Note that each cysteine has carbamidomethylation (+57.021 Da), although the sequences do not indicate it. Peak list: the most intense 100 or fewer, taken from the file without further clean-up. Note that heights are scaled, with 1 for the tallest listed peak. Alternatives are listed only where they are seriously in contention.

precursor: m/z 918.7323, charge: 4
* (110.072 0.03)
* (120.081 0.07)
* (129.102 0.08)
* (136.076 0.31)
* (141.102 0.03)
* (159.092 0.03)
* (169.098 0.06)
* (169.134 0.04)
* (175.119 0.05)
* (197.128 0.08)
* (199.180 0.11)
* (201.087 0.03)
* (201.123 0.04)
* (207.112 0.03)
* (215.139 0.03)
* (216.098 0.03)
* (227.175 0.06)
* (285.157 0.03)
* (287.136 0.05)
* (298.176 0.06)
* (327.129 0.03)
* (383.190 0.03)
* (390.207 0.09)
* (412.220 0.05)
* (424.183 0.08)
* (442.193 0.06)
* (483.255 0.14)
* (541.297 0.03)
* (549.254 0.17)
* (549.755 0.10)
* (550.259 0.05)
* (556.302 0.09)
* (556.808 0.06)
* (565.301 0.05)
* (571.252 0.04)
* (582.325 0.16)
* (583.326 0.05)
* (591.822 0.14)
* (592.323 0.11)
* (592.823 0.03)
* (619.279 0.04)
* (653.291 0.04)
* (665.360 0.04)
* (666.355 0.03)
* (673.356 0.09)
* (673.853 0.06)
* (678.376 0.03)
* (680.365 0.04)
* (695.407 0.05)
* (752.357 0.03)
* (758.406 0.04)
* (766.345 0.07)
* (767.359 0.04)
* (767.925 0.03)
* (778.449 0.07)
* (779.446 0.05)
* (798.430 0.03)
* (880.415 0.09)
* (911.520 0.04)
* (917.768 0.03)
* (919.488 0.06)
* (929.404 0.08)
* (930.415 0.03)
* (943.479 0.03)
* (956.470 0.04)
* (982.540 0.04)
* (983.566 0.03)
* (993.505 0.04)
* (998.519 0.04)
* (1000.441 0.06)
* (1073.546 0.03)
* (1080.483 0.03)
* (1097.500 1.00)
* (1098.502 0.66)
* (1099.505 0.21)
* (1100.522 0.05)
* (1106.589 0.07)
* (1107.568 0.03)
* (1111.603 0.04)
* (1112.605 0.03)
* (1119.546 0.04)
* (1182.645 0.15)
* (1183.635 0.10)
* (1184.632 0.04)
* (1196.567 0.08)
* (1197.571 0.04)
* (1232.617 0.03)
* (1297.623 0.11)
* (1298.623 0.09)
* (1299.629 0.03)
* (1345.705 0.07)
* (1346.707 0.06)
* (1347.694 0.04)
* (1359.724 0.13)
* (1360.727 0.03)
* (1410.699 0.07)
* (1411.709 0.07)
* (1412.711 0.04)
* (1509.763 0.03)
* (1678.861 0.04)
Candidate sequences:
1. [+42.0106]-VLTKLKETAEAFLGHPVTNAVITVPAYFNDSQR [90%]
Mods: acetylation on the N-terminus; Matched intensity: 55%; Source protein: Heat shock 70 kDa protein 1-like (HSPA1L, P34931); Residues: 125-157; Protein's organism: Homo sapiens; Measured neutral mass: 3670.900 Da; Order not fixed by the main ion series: V1-A20, N29-D30, S31-Q32
Fragment assignments: 1097.500 -> y9 | 1098.502 -> y9 13C | 136.076 -> immonium Y | 1099.505 -> y9 13C2 | 549.254 -> y9^2 | 582.325 -> int. PVTNAV | 483.255 -> int. PVTNA | 1297.623 -> y11 | 549.755 -> y9^2 13C | 390.207 -> y3 | 1298.623 -> y11 13C | 929.404 -> y7 | 1196.567 -> y10 | 1410.699 -> y12 | 766.345 -> y6 | 120.081 -> immonium F | 1411.709 -> y12 13C | 1000.441 -> y8 | 227.175 -> a2 | 298.176 -> int. PVT | 583.326 -> int. PVTNAV 13C | 287.136 -> int. TNA | 412.220 -> int. PVTN | 175.119 -> y1 | 550.259 -> y9^2 13C2 | 1412.711 -> y12 13C2 | 619.279 -> y5 | 1197.571 -> y10 13C | 678.376 -> b12-18^2 | 285.157 -> int. NAV | 1080.483 -> y9-17 | 1509.763 -> y13 | 110.072 -> immonium H | 930.415 -> y7 13C | 1299.629 -> y11 13C2

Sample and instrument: Sample from Homo sapiens. Peptides were fragmented with HCD.